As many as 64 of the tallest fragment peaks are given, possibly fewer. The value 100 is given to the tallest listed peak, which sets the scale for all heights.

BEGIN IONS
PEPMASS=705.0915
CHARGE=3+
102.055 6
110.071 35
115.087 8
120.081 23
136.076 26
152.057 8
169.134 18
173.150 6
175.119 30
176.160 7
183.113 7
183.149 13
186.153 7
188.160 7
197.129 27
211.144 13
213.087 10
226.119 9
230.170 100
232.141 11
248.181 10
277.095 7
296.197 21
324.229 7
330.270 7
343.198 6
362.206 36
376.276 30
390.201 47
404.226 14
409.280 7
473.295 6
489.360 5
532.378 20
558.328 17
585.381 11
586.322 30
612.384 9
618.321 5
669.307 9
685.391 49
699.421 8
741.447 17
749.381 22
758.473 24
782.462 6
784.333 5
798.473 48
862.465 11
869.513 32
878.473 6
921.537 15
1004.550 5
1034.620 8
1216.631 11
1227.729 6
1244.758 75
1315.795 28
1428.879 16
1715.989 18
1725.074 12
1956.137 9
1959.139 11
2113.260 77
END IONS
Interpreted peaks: 175.119 y1; 532.378 y2; 758.473 y4; 921.537 y5; 1034.620 y6; 1244.758 y8; 1315.795 y9; 1428.879 y10; 390.201 b1; 586.322 b3; 685.391 b4; 798.473 b5; 869.513 b6; 741.447 y4-NH3; 1227.729 y8-NH3; 362.206 a1; 558.328 a3; 699.421 precursor-NH3^3; 2113.260 precursor; 169.134 internal-PV-CO; 183.149 internal-PL-CO; 197.129 internal-PV; 211.144 internal-PL; 296.197 internal-PVV; 324.229 internal-PLL; 409.280 internal-PVVL; 102.055 imm(E); 136.076 imm(Y); 230.170 cleaved tag
Interpretation: (tmt)-C(cam)PVVLAPLLYPEK(tmt)R
Confidence in the match: 0.99
Formula: C93[13C]8H167N21[15N]2O23S; Calculated mass: 2112.2535 Da; Share of listed intensity explained: 69%; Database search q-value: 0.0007; Measured neutral mass: 2112.253 Da

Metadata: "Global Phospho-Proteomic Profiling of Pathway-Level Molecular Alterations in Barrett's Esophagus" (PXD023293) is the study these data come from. Sampled organism(s): Homo sapiens. Sample conditions: material: esophageal biopsy; multiplexed: Barrett's esophagus, paired adjacent normal and non-Barrett's control biopsies. Proteolysis was carried out with trypsin. The peptides were measured on Q Exactive HF-X. Note that fragments of known charge are reported as if singly charged.